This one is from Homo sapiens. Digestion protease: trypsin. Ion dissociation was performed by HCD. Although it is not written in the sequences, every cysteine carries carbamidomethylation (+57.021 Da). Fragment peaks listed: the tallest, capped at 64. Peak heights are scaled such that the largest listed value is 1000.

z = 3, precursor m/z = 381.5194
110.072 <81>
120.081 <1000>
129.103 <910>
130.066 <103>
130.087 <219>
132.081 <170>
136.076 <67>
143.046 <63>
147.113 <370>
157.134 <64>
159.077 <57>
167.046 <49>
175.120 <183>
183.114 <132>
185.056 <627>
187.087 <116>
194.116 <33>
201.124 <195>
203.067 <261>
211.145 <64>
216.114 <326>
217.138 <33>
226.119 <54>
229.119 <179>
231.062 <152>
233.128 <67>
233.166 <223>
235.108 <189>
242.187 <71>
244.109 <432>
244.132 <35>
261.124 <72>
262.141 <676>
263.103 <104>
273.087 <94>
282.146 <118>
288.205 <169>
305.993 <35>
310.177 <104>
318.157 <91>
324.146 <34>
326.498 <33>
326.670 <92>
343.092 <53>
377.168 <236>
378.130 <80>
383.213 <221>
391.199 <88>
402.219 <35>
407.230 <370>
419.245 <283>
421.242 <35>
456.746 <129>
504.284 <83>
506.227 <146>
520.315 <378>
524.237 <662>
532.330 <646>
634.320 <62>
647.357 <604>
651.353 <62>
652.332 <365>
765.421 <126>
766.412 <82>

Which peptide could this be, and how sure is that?
DDFLKFDDK (high, 99%)

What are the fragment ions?
120.081: immonium F
129.103: y_1-H2O
130.087: y_1-NH3
147.113: y_1
203.067: a_2
231.062: b_2
244.132: y_2-H2O
262.141: y_2
318.157: y_5-NH3++
326.670: y_5++
377.168: y_3
378.130: b_3
383.213: y_6++
391.199: internal-KFD
456.746: y_7++
504.284: internal-DFLK
506.227: y_4-H2O
524.237: y_4
634.320: y_5-H2O
652.332: y_5
765.421: y_6

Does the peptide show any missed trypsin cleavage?
missed=1; after K5.

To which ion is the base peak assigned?
m/z 120.081 represents immonium F, namely the immonium ion of phenylalanine.

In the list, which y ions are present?
y1, y2, y3, y4, y5, y6 and y7.

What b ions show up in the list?
b2 and b3.